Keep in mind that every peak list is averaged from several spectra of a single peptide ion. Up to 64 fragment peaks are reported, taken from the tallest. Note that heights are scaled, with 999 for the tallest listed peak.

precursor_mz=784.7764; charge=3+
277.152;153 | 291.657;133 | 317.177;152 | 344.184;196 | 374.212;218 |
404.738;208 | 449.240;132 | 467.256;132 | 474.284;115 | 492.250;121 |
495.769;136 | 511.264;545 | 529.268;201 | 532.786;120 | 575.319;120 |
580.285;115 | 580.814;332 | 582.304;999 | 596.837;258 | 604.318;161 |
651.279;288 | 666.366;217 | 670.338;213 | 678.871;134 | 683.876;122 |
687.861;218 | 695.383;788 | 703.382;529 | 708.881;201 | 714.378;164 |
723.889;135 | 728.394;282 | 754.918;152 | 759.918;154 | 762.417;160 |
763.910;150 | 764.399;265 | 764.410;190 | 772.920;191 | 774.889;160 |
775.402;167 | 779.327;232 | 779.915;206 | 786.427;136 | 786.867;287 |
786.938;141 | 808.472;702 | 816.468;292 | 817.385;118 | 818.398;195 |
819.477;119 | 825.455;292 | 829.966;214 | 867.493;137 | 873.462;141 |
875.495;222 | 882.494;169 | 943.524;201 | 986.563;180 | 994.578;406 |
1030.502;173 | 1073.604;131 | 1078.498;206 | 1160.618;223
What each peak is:
y4: 374.212
y5 +H: 511.264
y6 +A: 582.304
y6++: 291.657
y7 +L: 695.383
y8 +L: 808.472
y8++: 404.738
y10 +SV: 994.578
y12++ +PT: 596.837
y14++ +SS: 683.876
y17++ +LGL: 825.455
y19++ +HV: 943.524
b5: 467.256
b6 +H: 604.318
b7 +V: 703.382
b8 +L: 816.468
b9 +G: 873.462
b10 +L: 986.563
b11 +S: 1073.604
b12 +S: 1160.618
b12++: 580.814
b16++: 772.920
y16-H2O++: 759.918
b5-H2O: 449.240
b15-H2O++: 714.378
b16-H2O++: 763.910
b16-NH3++: 764.410
PQHVL internal: 575.319
b16-H2O++ iso1: 764.399
Candidate sequences: {"VAAPQHVLGLSSPTSVLLAHGAAR": "very high, 99%"}
PTMs: none | Elemental formula: C104H174N32O30 | Explained intensity: 57% | Backbone bonds with an ion: 14 of 23 | Order not shown by the fragments: V1-Q5, P13-T14, S15-V16, G21-R24

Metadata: The sample comes from Zea mays. Fragmentation by CID.